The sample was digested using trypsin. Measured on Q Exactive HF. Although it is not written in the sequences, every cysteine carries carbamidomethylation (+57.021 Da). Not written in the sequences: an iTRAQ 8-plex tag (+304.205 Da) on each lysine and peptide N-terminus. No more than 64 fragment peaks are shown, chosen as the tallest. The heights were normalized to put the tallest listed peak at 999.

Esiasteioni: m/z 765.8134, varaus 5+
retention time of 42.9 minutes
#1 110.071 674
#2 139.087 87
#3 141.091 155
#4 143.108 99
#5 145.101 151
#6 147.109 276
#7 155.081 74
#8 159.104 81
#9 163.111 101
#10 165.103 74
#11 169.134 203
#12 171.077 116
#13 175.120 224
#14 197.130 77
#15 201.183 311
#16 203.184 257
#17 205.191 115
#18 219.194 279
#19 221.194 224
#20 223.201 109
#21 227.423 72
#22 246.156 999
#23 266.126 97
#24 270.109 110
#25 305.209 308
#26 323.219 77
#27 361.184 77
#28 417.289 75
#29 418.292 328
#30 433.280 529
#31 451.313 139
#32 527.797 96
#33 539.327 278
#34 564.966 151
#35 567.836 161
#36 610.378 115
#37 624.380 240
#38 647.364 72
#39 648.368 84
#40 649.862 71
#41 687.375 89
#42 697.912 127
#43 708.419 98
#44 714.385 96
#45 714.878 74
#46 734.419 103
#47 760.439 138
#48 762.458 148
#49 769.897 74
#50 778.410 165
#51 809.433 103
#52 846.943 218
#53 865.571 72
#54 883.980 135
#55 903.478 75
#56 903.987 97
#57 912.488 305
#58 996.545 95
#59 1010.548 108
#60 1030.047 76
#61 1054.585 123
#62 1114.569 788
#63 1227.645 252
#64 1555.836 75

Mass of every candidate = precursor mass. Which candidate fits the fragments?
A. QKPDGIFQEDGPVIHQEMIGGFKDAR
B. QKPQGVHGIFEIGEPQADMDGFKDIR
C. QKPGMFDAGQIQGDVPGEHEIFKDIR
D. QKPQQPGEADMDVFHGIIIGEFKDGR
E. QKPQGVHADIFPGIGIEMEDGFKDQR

Answer: A
b and y ions matched: 21 for A, 2 for B, 2 for C, 2 for D and 4 for E.

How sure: secure, 99%
Peak labels:
| m/z | ion |
|---|---|
| 175.120 | y1 |
| 246.156 | y2 |
| 361.184 | y3 |
| 1054.585 | y7 |
| 527.797 | y7²⁺ |
| 649.862 | y9²⁺ |
| 714.385 | y10²⁺ |
| 1555.836 | y11 |
| 778.410 | y11²⁺ |
| 846.943 | y12²⁺ |
| 564.966 | y12³⁺ |
| 903.478 | y13²⁺ |
| 1030.047 | y16²⁺ |
| 865.571 | b2 |
| 539.327 | b4²⁺ |
| 567.836 | b5²⁺ |
| 624.380 | b6²⁺ |
| 697.912 | b7²⁺ |
| 883.980 | b10²⁺ |
| 912.488 | b11²⁺ |
| 1010.548 | b13²⁺ |
| 769.897 | y11-NH3²⁺ |
| 903.987 | b11-NH3²⁺ |
| 155.081 | internal GP |
| 169.134 | internal PV-CO |
| 197.130 | internal PV |
| 266.126 | internal HQ |
| 270.109 | internal PDG |
| 110.071 | imm H |
| 305.209 | cleaved tag |